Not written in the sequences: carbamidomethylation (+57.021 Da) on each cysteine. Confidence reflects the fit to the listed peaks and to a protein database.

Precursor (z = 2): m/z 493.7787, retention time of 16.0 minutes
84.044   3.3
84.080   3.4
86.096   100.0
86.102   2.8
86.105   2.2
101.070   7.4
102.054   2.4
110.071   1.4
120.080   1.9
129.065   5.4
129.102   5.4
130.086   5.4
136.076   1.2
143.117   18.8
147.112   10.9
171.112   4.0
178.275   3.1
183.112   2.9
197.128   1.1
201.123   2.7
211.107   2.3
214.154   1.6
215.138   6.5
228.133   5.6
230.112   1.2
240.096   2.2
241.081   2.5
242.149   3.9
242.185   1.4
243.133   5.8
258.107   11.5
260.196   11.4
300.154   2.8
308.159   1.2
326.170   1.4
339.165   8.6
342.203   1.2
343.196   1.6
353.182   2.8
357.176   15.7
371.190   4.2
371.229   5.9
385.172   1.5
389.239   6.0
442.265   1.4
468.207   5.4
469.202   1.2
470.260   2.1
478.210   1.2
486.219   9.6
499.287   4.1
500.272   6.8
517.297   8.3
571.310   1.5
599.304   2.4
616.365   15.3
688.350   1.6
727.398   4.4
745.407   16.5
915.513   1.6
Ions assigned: 147.112 is y1 +K; 260.196 is y2 +I; 389.239 is y3 +E; 517.297 is y4 +Q; 616.365 is y5 +V; 745.407 is y6 +E; 915.513 is y8 +GI; 129.065 is b2 +AG; 242.149 is b3 +I; 371.190 is b4 +E; 470.260 is b5 +V; 129.102 is y1-H2O; 130.086 is y1-NH3; 242.185 is y2-H2O; 371.229 is y3-H2O; 499.287 is y4-H2O; 500.272 is y4-NH3; 727.398 is y6-H2O; 353.182 is b4-H2O; 101.070 is a2; 214.154 is a3; 343.196 is a4; 442.265 is a5; 143.117 is int. GI-CO; 171.112 is int. GI; 215.138 is int. IE-CO; 228.133 is int. VQ; 230.112 is int. QE-CO; 240.096 is int. QE-H2O; 243.133 is int. IE; 258.107 is int. QE; 300.154 is int. GIE; 339.165 is int. EVQ-H2O; 342.203 is int. IEV; 357.176 is int. EVQ; 486.219 is int. EVQE; 84.044 is imm. E-H2O; 84.080 is imm. K-NH3; 86.096 is imm. L/I; 102.054 is imm. E
Candidates: {"AGIEVQEIK": 0.99}
Elemental formula: C43H75N11O15
Mass error: -1.6 ppm
Bonds covered: 8 of 8
Source protein: Peptidyl-glycine alpha-amidating monooxygenase (PAM, P19021)
Protein's organism: Homo sapiens
Neutral mass: 985.543 Da
Order not shown by the fragments: none

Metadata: Sample organism: Homo sapiens. Sample conditions: material: conditioned medium; strain: leader subpopulation. The sample was digested using trypsin. Precursors were fragmented using HCD; instrument: Thermo Orbitrap Fusion Lumos Tribrid.